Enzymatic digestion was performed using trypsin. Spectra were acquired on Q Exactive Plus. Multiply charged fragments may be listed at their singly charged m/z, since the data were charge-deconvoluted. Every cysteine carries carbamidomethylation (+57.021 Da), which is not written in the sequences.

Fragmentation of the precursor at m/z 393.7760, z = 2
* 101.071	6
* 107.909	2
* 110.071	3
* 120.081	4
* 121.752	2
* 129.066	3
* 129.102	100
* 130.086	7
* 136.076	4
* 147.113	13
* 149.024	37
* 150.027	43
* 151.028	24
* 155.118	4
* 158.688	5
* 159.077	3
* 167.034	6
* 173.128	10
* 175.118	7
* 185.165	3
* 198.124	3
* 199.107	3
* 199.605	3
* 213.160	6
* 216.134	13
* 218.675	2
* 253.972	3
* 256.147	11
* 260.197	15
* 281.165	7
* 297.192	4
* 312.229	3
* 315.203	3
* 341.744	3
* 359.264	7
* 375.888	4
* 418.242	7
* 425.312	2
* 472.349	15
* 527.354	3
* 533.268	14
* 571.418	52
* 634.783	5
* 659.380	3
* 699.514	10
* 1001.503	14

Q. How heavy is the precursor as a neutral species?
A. Using (m/z − 1.00728) × 2, the mass is 785.537 Da.

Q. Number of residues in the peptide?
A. 7 amino acid residues.

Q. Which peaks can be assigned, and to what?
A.
147.113	y1 +K
260.197	y2 +L
359.264	y3 +V
472.349	y4 +L
571.418	y5 +V
699.514	y6 +K
216.134	b2 +SK
315.203	b3 +V
527.354	b5 +LV
129.102	y1-H2O
130.086	y1-NH3
341.744	y6-NH3²⁺
198.124	b2-H2O
199.107	b2-NH3
297.192	b3-H2O
312.229	int(VLV)
425.312	int(VLVL)

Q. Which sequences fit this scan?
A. SKVLVLK
Confidence: confident, 99%
Runners-up: -